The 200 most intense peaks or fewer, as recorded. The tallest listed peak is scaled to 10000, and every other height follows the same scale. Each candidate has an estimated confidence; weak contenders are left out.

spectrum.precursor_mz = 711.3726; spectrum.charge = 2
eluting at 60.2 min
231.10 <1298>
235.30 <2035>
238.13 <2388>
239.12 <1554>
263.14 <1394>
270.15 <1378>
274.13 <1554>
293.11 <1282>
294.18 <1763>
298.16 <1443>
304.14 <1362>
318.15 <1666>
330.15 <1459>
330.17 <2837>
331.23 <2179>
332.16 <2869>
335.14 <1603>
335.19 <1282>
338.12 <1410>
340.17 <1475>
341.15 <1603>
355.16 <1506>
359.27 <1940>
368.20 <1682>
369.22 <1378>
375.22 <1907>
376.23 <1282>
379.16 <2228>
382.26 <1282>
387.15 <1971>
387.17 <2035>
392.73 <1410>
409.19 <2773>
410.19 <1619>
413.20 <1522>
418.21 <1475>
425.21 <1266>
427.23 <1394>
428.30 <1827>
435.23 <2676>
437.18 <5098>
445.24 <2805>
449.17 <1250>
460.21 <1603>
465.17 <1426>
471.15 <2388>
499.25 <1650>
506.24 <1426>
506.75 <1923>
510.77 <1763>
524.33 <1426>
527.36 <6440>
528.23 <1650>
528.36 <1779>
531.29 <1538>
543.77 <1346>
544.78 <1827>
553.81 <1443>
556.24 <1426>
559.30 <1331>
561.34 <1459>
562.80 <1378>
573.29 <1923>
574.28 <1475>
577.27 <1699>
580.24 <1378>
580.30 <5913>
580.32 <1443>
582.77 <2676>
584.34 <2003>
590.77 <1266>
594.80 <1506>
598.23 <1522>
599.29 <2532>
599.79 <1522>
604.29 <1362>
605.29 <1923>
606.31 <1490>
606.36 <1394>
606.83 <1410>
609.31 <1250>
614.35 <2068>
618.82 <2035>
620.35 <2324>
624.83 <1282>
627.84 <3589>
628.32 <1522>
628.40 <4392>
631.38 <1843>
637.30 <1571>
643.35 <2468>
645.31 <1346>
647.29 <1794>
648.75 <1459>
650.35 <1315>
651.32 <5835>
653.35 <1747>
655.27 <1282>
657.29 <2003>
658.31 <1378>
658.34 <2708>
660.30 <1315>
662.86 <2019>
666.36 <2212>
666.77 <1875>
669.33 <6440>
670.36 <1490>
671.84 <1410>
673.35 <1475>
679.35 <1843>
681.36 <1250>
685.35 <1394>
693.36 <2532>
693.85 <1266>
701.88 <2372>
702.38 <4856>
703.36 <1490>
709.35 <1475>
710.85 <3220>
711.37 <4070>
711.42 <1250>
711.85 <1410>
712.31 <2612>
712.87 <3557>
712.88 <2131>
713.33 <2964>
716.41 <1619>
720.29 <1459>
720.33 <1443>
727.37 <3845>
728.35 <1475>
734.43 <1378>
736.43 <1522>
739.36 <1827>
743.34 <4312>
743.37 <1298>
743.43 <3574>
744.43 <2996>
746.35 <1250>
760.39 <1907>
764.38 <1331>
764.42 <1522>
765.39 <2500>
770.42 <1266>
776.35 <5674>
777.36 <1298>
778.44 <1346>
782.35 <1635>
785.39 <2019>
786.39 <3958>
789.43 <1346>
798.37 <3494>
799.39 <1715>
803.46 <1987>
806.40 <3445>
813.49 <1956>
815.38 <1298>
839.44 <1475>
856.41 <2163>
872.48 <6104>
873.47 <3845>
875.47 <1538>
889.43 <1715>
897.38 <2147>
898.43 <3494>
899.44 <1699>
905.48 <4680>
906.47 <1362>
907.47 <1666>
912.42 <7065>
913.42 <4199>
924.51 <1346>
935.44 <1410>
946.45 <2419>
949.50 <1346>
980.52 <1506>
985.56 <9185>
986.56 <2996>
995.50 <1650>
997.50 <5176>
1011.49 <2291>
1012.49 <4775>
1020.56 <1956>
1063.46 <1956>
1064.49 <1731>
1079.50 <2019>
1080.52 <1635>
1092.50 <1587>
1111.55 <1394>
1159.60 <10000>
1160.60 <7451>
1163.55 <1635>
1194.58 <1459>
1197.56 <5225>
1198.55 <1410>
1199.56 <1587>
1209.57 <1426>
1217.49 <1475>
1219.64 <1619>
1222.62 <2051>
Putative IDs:
1. VYC(+71.04)LEDTPVALK (0.99)
PTMs: propionamide on C3; Calculated monoisotopic mass: 1420.7272 Da; Error: +2.4 ppm; Explained intensity: 19%; Cleavages seen: 7 of 11; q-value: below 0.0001; Stretches of unproven order: V1-Y2, P8-V9, A10-K12
Peak labels:
mz,ion
263.14,b2
331.23,y3
369.22,internal TPVA
409.19,a3
410.19,a3 13C
437.18,b3
527.36,y5
528.36,y5 13C
580.24,internal YC(+71.04)LE
580.30,y10++
628.40,y6
702.38,precursor-H2O++
711.37,precursor++
743.43,y7
872.48,y8
985.56,y9
986.56,y9 13C
1159.60,y10
1160.60,y10 13C

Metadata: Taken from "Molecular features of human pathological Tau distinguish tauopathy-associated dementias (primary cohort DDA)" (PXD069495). The sample comes from Homo sapiens. Sample conditions: material: cerebral cortex; clinical group: chronic traumatic encephalopathy; extract: sarkosyl-insoluble fraction. Proteolytic enzyme: trypsin. Recorded on timsTOF Pro.